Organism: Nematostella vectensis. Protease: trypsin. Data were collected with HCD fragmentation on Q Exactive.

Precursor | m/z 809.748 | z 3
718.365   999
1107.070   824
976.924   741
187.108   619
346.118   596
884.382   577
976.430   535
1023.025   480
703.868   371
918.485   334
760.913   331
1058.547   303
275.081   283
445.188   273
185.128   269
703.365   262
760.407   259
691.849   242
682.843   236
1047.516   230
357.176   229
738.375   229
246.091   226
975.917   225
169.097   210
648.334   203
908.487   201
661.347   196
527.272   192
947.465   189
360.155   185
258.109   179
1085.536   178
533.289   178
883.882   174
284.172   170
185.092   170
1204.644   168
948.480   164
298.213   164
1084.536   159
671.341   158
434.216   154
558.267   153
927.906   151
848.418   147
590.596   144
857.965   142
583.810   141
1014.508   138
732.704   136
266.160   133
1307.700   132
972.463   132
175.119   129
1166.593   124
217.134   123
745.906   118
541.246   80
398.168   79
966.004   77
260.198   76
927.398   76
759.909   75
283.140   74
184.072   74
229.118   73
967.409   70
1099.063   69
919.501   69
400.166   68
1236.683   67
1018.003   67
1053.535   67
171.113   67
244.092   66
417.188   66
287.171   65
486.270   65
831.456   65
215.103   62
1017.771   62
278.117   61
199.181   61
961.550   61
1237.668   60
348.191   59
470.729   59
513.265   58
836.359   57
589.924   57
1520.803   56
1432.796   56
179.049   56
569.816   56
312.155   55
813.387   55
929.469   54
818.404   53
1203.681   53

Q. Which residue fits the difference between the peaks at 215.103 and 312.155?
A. Taking the difference yields 97.052, in agreement with proline (P), residue mass 97.053.

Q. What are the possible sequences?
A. DVPANDTGLRDLLESIGQVMQR
Estimated confidence: 99%

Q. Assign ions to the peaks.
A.
175.12 y1
187.11 a2
215.10 b2
283.14 PAN internal
312.16 b3
398.17 PAND internal
417.19 y3-NH3
434.22 y3
533.29 y4
661.35 y5
718.37 y6
831.46 y7
857.97 y15^2+
908.49 y16^2+
918.49 y8
966.00 y17^2+
1014.51 y18-NH3^2+
1023.03 y18^2+
1047.52 y9
1058.55 y19^2+
1107.07 y20^2+

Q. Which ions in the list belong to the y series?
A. y1, y3, y4, y5, y6, y7, y8, y9, y15, y16, y17, y18, y19 and y20.

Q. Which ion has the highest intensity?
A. m/z 718.365 is labelled y6, which refers to the last 6 residues (GQVMQR), charge 1+.

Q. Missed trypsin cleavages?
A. Yes, 1: after R10.

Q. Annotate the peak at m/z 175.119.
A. The peak at m/z 175.119 belongs to y1, i.e. the last residue (R), charge 1+.